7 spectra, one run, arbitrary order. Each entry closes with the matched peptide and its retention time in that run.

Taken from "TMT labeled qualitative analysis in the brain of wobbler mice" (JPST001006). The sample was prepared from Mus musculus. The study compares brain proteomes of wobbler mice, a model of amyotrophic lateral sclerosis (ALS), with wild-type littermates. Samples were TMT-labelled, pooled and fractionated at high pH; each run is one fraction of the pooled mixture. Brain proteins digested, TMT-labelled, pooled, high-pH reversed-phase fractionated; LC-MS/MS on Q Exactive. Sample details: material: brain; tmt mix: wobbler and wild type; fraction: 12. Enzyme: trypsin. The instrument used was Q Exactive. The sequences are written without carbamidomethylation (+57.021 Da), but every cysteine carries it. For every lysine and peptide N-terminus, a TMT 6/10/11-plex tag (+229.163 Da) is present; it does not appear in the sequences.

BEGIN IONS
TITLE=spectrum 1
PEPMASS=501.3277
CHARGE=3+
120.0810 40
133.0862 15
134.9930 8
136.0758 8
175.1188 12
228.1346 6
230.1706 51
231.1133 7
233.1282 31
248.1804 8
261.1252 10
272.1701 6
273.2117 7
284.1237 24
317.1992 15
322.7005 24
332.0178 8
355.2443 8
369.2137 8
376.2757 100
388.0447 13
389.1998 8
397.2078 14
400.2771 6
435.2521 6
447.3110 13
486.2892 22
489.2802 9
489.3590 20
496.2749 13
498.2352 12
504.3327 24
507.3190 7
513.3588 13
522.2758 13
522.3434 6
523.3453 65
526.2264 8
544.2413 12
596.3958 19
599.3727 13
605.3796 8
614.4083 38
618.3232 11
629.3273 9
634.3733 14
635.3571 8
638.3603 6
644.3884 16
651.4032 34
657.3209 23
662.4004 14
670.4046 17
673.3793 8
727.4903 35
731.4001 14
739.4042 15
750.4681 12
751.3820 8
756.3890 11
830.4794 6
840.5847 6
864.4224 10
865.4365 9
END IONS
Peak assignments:
m/z 376.2757: y(1)
m/z 447.3110: y(2)
m/z 504.3327: y(3)
m/z 605.3796: y(4)
m/z 662.4004: y(5)
m/z 400.2771: b(2)
m/z 513.3588: b(3)
m/z 614.4083: b(4)
m/z 727.4903: b(5)
m/z 840.5847: b(6)
m/z 644.3884: y(5)-18
m/z 322.7005: y(5)-18^2
m/z 596.3958: b(4)-18
m/z 230.1706: whole tag
Rank 1: IGITILGTGAK [99%]
tR = 44.2 min

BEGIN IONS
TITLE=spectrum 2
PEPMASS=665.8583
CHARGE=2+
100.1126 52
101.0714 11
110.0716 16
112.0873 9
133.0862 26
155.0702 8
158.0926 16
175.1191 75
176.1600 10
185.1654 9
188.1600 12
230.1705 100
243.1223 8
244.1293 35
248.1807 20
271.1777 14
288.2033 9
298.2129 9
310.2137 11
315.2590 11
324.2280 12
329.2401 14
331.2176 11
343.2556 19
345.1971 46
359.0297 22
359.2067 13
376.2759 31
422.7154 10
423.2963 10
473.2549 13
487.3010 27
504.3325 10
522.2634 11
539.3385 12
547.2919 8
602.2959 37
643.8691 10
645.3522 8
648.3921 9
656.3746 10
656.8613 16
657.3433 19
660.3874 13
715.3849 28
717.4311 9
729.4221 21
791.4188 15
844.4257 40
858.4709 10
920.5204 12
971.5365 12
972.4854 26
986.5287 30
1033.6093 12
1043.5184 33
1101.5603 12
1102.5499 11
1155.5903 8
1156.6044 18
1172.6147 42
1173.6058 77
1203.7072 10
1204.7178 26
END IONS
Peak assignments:
m/z 175.1191: y(1)
m/z 288.2033: y(2)
m/z 487.3010: y(4)
m/z 729.4221: y(6)
m/z 858.4709: y(7)
m/z 986.5287: y(8)
m/z 345.1971: b(1)
m/z 473.2549: b(2)
m/z 602.2959: b(3)
m/z 715.3849: b(4)
m/z 844.4257: b(5)
m/z 972.4854: b(6)
m/z 1043.5184: b(7)
m/z 1156.6044: b(8)
m/z 158.0926: y(1)-17
m/z 271.1777: y(2)-17
m/z 656.8613: prec-18^2
m/z 657.3433: prec-17^2
m/z 101.0714: imm Q
m/z 112.0873: imm R-17
m/z 230.1705: whole tag
Rank 1: DQELEQALR [99%]
tR = 30.8 min

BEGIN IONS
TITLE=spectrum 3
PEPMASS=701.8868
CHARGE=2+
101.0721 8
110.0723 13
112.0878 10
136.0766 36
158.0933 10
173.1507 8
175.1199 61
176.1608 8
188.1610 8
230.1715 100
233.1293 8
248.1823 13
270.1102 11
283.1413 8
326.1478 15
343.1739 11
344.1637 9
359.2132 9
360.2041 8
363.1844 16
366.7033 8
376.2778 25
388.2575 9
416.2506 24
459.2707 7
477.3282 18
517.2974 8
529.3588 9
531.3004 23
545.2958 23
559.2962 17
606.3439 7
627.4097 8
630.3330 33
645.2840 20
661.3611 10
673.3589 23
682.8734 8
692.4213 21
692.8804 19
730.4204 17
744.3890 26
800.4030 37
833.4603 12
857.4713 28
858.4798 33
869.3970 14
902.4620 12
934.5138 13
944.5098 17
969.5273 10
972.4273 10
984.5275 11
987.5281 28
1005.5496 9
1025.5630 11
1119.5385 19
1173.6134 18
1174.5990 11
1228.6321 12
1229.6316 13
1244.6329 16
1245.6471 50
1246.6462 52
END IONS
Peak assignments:
m/z 175.1199: y(1)
m/z 360.2041: y(3)
m/z 459.2707: y(4)
m/z 730.4204: y(7)
m/z 858.4798: y(8)
m/z 987.5281: y(9)
m/z 416.2506: b(1)
m/z 545.2958: b(2)
m/z 673.3589: b(3)
m/z 744.3890: b(4)
m/z 857.4713: b(5)
m/z 944.5098: b(6)
m/z 1228.6321: b(9)
m/z 158.0933: y(1)-17
m/z 343.1739: y(3)-17
m/z 969.5273: y(9)-18
m/z 1025.5630: b(7)-18
m/z 388.2575: a(1)
m/z 517.2974: a(2)
m/z 692.8804: prec-18^2
m/z 101.0721: imm Q
m/z 112.0878: imm R-17
m/z 230.1715: whole tag
m/z 1229.6316: b(9) M+1
Rank 1: WEQALSVGQR [99%]
tR = 35.9 min

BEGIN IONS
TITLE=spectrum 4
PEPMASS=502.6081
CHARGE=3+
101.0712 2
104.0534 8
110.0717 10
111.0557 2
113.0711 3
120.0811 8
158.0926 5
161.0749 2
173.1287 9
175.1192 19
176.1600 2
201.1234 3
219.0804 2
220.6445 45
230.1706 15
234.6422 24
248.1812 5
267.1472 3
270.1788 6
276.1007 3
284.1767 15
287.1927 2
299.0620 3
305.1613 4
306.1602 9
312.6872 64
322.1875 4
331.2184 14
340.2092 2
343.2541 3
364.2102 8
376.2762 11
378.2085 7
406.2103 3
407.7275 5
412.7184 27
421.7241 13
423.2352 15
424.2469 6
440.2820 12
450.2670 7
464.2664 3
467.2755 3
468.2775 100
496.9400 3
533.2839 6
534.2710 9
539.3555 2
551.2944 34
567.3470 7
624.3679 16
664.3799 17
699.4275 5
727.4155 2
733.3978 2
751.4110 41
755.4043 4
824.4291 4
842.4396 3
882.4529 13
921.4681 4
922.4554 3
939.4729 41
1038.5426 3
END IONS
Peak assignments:
m/z 175.1192: y(1)
m/z 322.1875: y(2)
m/z 423.2352: y(3)
m/z 551.2944: y(4)
m/z 664.3799: y(5)
m/z 751.4110: y(6)
m/z 882.4529: y(7)
m/z 939.4729: y(8)
m/z 1038.5426: y(9)
m/z 331.2184: b(1)
m/z 468.2775: b(2)
m/z 234.6422: b(2)^2
m/z 567.3470: b(3)
m/z 284.1767: b(3)^2
m/z 624.3679: b(4)
m/z 312.6872: b(4)^2
m/z 755.4043: b(5)
m/z 378.2085: b(5)^2
m/z 842.4396: b(6)
m/z 421.7241: b(6)^2
m/z 158.0926: y(1)-17
m/z 305.1613: y(2)-17
m/z 406.2103: y(3)-17
m/z 533.2839: y(4)-18
m/z 534.2710: y(4)-17
m/z 267.1472: y(4)-18^2
m/z 733.3978: y(6)-18
m/z 921.4681: y(8)-18
m/z 922.4554: y(8)-17
m/z 450.2670: b(2)-18
m/z 824.4291: b(6)-18
m/z 412.7184: b(6)-18^2
m/z 440.2820: a(2)
m/z 539.3555: a(3)
m/z 727.4155: a(5)
m/z 173.1287: int SI-28
m/z 201.1234: int SI
m/z 219.0804: int MS
m/z 276.1007: int GMS
m/z 101.0712: imm Q
m/z 104.0534: imm M
m/z 110.0717: imm H
m/z 120.0811: imm F
m/z 230.1706: whole tag
Rank 1: THVGMSIQTFR [99%]
tR = 28.8 min

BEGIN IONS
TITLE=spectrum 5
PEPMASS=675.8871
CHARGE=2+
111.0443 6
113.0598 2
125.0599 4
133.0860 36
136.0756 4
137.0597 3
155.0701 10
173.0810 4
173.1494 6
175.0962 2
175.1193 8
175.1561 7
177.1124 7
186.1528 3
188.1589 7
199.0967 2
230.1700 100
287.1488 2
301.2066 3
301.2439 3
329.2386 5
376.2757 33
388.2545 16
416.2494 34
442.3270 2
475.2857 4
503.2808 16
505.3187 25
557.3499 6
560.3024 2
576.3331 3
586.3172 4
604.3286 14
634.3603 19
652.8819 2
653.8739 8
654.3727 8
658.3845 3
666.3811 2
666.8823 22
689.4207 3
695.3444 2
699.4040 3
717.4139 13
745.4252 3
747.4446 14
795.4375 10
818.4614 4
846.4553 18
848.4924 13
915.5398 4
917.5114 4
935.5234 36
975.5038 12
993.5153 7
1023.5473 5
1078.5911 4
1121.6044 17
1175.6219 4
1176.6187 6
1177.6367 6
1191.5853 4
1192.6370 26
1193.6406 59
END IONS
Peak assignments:
m/z 376.2757: y(1)
m/z 505.3187: y(2)
m/z 634.3603: y(3)
m/z 747.4446: y(4)
m/z 848.4924: y(5)
m/z 935.5234: y(6)
m/z 416.2494: b(1)
m/z 503.2808: b(2)
m/z 604.3286: b(3)
m/z 717.4139: b(4)
m/z 846.4553: b(5)
m/z 975.5038: b(6)
m/z 917.5114: y(6)-18
m/z 586.3172: b(3)-18
m/z 699.4040: b(4)-18
m/z 388.2545: a(1)
m/z 475.2857: a(2)
m/z 576.3331: a(3)
m/z 689.4207: a(4)
m/z 818.4614: a(5)
m/z 666.8823: prec-18^2
m/z 230.1700: whole tag
Rank 1: WSTLEEK [99%]
tR = 35.1 min

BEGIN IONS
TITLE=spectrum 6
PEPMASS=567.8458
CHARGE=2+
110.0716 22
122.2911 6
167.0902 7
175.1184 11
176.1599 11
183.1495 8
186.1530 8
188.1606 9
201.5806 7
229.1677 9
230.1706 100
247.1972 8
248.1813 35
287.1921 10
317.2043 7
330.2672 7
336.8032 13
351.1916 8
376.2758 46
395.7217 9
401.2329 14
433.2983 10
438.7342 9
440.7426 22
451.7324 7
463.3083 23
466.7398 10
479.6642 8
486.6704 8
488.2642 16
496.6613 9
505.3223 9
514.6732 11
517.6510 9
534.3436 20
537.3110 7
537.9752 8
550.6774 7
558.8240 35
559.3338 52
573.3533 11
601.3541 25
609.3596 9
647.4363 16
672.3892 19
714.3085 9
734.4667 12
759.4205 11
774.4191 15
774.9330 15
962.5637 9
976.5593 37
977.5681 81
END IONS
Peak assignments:
m/z 376.2758: y(1)
m/z 463.3083: y(2)
m/z 534.3436: y(3)
m/z 647.4363: y(4)
m/z 734.4667: y(5)
m/z 287.1921: b(1)
m/z 401.2329: b(2)
m/z 488.2642: b(3)
m/z 601.3541: b(4)
m/z 672.3892: b(5)
m/z 759.4205: b(6)
m/z 573.3533: a(4)
m/z 559.3338: prec-17^2
m/z 230.1706: whole tag
Rank 1: GNSLASK [99%]
tR = 18.8 min

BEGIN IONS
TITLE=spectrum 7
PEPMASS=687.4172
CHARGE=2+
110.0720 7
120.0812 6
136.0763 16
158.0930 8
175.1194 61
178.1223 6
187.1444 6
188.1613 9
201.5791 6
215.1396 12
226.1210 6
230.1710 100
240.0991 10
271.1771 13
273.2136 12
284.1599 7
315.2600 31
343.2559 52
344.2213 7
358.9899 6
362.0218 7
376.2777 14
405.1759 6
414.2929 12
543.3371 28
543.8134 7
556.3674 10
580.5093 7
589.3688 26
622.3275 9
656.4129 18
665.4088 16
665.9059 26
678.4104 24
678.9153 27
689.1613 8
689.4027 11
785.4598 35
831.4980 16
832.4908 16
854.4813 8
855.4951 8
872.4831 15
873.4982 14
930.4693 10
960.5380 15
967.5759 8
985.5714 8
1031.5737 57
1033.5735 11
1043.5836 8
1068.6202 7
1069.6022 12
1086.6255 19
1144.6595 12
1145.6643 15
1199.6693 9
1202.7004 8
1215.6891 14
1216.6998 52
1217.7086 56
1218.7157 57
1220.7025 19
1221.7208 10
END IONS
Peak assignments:
m/z 175.1194: y(1)
m/z 589.3688: y(5)
m/z 831.4980: y(7)
m/z 960.5380: y(8)
m/z 1031.5737: y(9)
m/z 343.2559: b(1)
m/z 414.2929: b(2)
m/z 543.3371: b(3)
m/z 656.4129: b(4)
m/z 785.4598: b(5)
m/z 872.4831: b(6)
m/z 985.5714: b(7)
m/z 1086.6255: b(8)
m/z 158.0930: y(1)-17
m/z 271.1771: y(2)-17
m/z 854.4813: b(6)-18
m/z 967.5759: b(7)-18
m/z 1068.6202: b(8)-18
m/z 315.2600: a(1)
m/z 678.4104: prec-18^2
m/z 230.1710: whole tag
m/z 678.9153: prec-18^2 M+1
Rank 1: IAELESLTLR [99%]
tR = 47.0 min